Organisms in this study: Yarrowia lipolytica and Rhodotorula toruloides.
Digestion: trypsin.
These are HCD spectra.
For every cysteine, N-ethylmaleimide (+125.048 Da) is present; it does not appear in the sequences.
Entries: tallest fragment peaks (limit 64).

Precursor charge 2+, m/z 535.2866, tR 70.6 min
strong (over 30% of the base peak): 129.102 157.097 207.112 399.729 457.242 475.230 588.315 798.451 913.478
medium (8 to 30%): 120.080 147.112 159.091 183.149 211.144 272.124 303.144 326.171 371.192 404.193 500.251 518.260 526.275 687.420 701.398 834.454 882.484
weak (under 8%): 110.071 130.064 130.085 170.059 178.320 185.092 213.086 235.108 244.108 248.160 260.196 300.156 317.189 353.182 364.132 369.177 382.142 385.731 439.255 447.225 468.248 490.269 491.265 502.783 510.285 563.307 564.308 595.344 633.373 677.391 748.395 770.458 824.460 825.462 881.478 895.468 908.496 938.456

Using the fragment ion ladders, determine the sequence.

The precursor at m/z 535.2866 with charge 2+ has a neutral mass of 1068.559 Da.

y ladder as read from the C-terminus, with water plus a proton (19.018) as the base:
y2 303.144: +284.126 = a gap, perhaps F + H
y3 404.193: +101.049 = T
y4 475.230: +71.037 = A
y5 588.315: +113.085 = L/I
y6 701.398: +113.083 = L/I
y7 798.451: +97.053 = P
y8 913.478: +115.027 = D
How far from the last y ion to MH+? 156.09 = a gap, perhaps R, or G + V

b ions in order from the N-terminus, measured from a proton (1.007):
b(n) 157.097: +156.090 = a gap, perhaps R, or G + V
b(n) 272.124: +115.027 = D
b(n) 369.177: +97.053 = P
b(n) 595.344: +226.167 = a gap consistent with L/I + L/I

Putting the steps together: [156.090 Da]DPLLAT[284.126 Da]. This is not a full sequence. Each L may be isoleucine.

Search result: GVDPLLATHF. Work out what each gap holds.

GV weighs 156.090, for the gap of 156.090.
HF weighs 284.127, for the gap of 284.126.
Total: 1068.560 Da calculated, 1068.559 Da from the precursor.

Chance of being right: 99%
Labelled peaks: 110.07 immonium H, 120.08 immonium F, 129.10 a2, 157.10 b2, 183.15 internal PL-CO, 185.09 internal DP-CO, 211.14 internal PL, 213.09 internal DP, 272.12 b3, 303.14 y2, 326.17 internal DPL, 369.18 b4, 399.73 y7^2, 404.19 y3, 439.26 internal DPLL, 457.24 y8^2, 475.23 y4, 588.32 y5, 595.34 b6, 633.37 internal PLLATH, 701.40 y6, 798.45 y7, 895.47 y8-H2O, 913.48 y8